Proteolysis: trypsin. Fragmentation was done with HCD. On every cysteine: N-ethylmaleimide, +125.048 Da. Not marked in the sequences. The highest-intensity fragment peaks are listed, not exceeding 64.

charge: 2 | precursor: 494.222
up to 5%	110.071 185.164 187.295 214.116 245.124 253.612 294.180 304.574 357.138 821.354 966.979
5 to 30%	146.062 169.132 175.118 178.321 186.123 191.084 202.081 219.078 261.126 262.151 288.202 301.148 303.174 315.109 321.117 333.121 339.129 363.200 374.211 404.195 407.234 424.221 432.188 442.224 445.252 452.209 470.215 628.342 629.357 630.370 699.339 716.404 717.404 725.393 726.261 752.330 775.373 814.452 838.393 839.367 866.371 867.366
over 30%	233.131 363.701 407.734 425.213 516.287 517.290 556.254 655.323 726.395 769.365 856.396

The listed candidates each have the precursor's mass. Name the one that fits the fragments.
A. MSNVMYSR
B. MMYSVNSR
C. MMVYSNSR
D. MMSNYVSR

Selected: A, MSNVMYSR. Count the b and y ions that match: 10 for A, 3 for B, 3 for C and 3 for D.

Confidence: very high, 99%
Identified fragments: {"y1": 175.118, "a2": 191.084, "b2": 219.078, "y2-NH3": 245.124, "y2": 262.151, "int(SNV)": 301.148, "b3-H2O": 315.109, "b3": 333.121, "a4": 404.195, "y3": 425.213, "b4": 432.188, "y4": 556.254, "y5": 655.323, "y6-NH3": 752.330, "y6": 769.365, "y7-H2O": 838.393, "y7-NH3": 839.367, "y7": 856.396}